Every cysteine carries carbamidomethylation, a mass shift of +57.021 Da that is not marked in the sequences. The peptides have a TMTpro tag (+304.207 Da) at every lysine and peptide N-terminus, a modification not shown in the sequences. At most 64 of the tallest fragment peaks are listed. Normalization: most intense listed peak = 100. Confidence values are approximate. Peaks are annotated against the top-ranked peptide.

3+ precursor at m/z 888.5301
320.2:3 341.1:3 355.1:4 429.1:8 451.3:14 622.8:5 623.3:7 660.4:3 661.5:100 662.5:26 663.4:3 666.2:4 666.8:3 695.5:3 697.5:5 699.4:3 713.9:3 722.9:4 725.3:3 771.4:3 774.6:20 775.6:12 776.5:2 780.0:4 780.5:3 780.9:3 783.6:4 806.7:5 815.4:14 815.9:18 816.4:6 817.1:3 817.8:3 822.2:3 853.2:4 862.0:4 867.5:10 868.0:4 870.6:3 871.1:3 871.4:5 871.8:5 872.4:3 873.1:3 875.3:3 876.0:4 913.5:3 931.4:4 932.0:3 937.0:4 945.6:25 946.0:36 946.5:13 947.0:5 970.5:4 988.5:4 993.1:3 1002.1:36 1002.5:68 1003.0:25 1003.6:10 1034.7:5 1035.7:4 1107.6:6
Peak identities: 661.5 [y3]; 1002.5 [b15²⁺]; 662.5 [y3 M+1]; 945.6 [b14²⁺]; 774.6 [y4]; 815.9 [b12²⁺]; 451.3 [y1]; 775.6 [y4 M+1]; 1107.6 [b7]; 1034.7 [y6]; 722.9 [b10²⁺]; 780.0 [b11²⁺]
Call: LM[Oxidation]QITSLHSLNAFLLPIK
P(correct): 0.99
PTMs: oxidation on M2
Elemental formula: C111[13C]14H209N25[15N]4O31S
Precursor mass error: -2.1 ppm
Share of listed intensity explained: 49%
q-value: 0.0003
Source protein: GMP synthase [glutamine-hydrolyzing] (GMPS, P49915)
Location: 498-515
Organism: Homo sapiens
Measured neutral mass: 2662.568 Da
Order not shown by the fragments: L1-L7, H8-L10, F13-L14, P16-I17

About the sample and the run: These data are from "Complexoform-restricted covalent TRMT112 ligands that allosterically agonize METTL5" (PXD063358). Derived from Homo sapiens. Conditions of this sample: strain: Ramos; material: cells; extract: streptavidin enrichment of probe-labelled proteins (protein-directed ABPP); method: TMT multiplex, MS3, Orbitrap; multiplexed conditions: DMSO or competitors FWG-1A, FWG-1B, FWG-2A, FWG-2B (50 µM, 3 h) followed by alkyne probes FWG-3A, FWG-3B, FWG-4A, FWG-4B (10 µM, 1 h); fraction: 03. The proteins underwent trypsin digestion. Precursors were fragmented using CID. Fragment masses are of low resolution, good to about 0.5 m/z.